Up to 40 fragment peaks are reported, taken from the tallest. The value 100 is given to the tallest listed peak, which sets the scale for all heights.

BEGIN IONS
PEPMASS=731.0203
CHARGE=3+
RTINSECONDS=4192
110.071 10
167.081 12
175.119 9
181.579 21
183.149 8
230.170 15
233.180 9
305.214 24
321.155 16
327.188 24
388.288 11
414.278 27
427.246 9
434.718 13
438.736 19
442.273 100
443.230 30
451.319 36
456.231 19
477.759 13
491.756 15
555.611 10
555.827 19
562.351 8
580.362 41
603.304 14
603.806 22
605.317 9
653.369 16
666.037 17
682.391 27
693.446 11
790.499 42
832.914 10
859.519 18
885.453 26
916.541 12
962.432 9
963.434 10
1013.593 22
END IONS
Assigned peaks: 451.319 y1, 580.362 y2, 693.446 y3, 790.499 y4, 442.273 b1, 653.369 b3, 327.188 b3++, 562.351 y2-H2O, 859.519 y5-H3PO4, 916.541 y6-H3PO4, 1013.593 y7-H3PO4, 555.827 y8-H3PO4++, 885.453 b5-H3PO4, 443.230 b5-H3PO4++, 491.756 b6-H3PO4++, 414.278 a1, 110.071 imm. H, 305.214 cleaved tag
Putative IDs:
1. [+304.2071]-HPNYS[+79.9663]PPGS[+79.9663]PIEK[+304.2071] 0.99
Calculated monoisotopic mass: 2190.0409 Da | Error: -0.8 ppm | Matched intensity: 62% | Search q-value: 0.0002 | Protein match: Zinc finger transcription factor Trps1 (Trps1, Q925H1) | Protein positions: 1077-1089 | Taxon: Mus musculus | Order taken from the database: P2-N3, Y4-S9

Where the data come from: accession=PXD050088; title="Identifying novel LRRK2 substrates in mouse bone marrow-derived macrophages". Organism: Mus musculus. Cells lysed in urea buffer, reduced, alkylated, digested with LysC and trypsin, TMTpro 16-plex labelled and pooled. Phosphopeptides enriched by sequential metal oxide affinity chromatography (SMOAC), basic reversed-phase fractionated, analysed on an Orbitrap Eclipse with HCD MS2 or SPS MS3. Conditions of this sample: material: bone marrow-derived macrophages. The protease used was trypsin. Instrument: Orbitrap Eclipse; fragmentation: HCD.